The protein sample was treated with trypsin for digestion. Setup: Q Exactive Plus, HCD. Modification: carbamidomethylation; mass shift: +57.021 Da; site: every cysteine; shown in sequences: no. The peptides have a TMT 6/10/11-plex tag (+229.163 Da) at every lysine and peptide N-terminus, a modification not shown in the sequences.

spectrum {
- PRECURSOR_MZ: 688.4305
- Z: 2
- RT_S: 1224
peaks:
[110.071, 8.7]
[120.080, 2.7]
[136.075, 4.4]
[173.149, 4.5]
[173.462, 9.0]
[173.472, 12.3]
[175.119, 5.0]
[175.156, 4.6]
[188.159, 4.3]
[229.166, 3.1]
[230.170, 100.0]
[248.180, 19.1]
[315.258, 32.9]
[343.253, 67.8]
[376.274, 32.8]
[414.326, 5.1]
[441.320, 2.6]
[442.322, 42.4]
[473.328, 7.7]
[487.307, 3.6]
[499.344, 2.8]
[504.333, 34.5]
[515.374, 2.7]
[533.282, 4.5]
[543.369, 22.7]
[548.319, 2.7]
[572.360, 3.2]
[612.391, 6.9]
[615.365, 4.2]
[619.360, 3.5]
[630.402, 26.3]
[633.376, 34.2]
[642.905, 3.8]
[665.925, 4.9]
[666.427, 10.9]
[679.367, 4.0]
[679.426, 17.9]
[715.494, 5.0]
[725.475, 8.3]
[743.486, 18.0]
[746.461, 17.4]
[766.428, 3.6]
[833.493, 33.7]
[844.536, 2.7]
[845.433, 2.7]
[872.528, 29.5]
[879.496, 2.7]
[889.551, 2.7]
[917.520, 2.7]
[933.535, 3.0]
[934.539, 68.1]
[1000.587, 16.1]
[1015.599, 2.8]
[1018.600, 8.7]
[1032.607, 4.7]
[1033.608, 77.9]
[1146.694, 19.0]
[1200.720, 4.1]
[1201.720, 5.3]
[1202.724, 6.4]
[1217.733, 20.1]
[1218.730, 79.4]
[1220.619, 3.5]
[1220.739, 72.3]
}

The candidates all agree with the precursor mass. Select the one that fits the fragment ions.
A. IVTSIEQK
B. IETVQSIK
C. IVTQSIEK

Chosen: A (IVTSIEQK). Tally of matched b and y ions: 14 for A, 4 for B and 8 for C.

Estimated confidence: very high
Annotation:
y1+	376.274
y2+	504.333
y3+	633.376
y4+	746.461
y5+	833.493
y6+	934.539
y7+	1033.608
b1+	343.253
b2+	442.322
b3+	543.369
b4+	630.402
b5+	743.486
b6+	872.528
b7+	1000.587
y2-NH3+	487.307
y3-H2O+	615.365
y6-NH3+	917.520
y7-H2O+	1015.599
b4-H2O+	612.391
b5-H2O+	725.475
a1+	315.258
a2+	414.326
a3+	515.374
a5+	715.494
a6+	844.536
prec-H2O++	679.426
whole tag	230.170